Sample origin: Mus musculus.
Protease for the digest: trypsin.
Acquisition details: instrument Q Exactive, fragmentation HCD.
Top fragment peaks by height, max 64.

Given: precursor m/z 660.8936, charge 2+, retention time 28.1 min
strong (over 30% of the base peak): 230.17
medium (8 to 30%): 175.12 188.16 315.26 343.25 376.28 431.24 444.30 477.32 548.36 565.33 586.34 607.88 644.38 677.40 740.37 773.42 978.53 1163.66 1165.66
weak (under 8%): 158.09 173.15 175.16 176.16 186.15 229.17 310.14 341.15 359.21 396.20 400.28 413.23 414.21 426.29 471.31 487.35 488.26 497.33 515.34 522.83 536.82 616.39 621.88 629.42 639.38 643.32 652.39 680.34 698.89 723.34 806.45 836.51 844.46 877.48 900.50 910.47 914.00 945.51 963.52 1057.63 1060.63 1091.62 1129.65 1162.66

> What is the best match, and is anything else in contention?
[TMT6plex]-ITAEEATK[TMT6plex] [99%]

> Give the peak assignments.
whole tag (230.17) | a1 (315.26) | b1 (343.25) | y1 (376.28) | b2-H2O (426.29) | b2 (444.30) | y2 (477.32) | a3 (487.35) | b3-H2O (497.33) | b3 (515.34) | y3 (548.36) | a4 (616.39) | b4 (644.38) | y4 (677.40) | b5 (773.42) | y5 (806.45) | b6 (844.46) | y6 (877.48) | b7 (945.51) | y7 (978.53)

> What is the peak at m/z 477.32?
m/z 477.32 is identified as y2, representing the last 2 residues (TK), charge 1+.

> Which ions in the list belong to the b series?
b1, b2, b3, b4, b5, b6 and b7.